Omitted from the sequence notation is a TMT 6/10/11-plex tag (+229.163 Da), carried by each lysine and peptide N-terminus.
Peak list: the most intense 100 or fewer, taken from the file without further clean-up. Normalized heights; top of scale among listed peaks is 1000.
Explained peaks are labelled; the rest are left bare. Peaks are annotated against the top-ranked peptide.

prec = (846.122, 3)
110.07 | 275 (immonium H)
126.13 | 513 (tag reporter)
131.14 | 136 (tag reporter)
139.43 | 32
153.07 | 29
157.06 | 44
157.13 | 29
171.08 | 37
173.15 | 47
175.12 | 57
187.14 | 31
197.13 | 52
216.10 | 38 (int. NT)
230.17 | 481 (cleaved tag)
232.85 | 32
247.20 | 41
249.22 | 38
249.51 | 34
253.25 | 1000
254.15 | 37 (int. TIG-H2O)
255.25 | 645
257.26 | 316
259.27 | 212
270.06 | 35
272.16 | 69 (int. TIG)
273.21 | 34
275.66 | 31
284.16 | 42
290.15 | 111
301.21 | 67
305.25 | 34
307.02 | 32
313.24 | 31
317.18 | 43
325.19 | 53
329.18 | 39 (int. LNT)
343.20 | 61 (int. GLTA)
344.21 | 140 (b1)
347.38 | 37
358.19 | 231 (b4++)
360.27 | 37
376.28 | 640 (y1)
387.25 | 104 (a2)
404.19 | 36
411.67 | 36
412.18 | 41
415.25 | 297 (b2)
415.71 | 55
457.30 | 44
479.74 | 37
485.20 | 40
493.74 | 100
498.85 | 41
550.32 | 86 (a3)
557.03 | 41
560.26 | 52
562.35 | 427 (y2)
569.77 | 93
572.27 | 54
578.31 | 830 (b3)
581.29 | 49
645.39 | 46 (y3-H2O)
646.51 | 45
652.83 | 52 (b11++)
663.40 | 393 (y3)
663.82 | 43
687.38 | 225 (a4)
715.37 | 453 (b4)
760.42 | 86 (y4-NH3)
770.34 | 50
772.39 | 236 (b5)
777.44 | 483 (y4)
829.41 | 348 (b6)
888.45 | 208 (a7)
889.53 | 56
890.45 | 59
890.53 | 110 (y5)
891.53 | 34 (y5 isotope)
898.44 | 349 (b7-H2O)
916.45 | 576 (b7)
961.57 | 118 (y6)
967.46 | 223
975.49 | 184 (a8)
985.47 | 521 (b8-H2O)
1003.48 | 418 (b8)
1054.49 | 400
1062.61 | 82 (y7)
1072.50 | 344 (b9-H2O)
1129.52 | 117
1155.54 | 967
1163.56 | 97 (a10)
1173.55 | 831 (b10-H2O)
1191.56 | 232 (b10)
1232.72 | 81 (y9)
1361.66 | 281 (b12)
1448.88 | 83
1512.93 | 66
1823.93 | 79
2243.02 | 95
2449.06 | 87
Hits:
1) NAYHGGSSSTIGLTALNTWK - high
Monoisotopic mass: 2535.3487 Da; Bonds covered: 18 of 19; Species: Pisum sativum; Measured neutral mass: 2535.344 Da

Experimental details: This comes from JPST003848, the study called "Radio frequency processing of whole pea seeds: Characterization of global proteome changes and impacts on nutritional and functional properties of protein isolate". Derived from Lathyrus oleraceus subsp. oleraceus. Conditions of this sample: material: seed protein isolate. Enzyme used for proteolysis: trypsin. The experiment used Q Exactive as its mass spectrometer.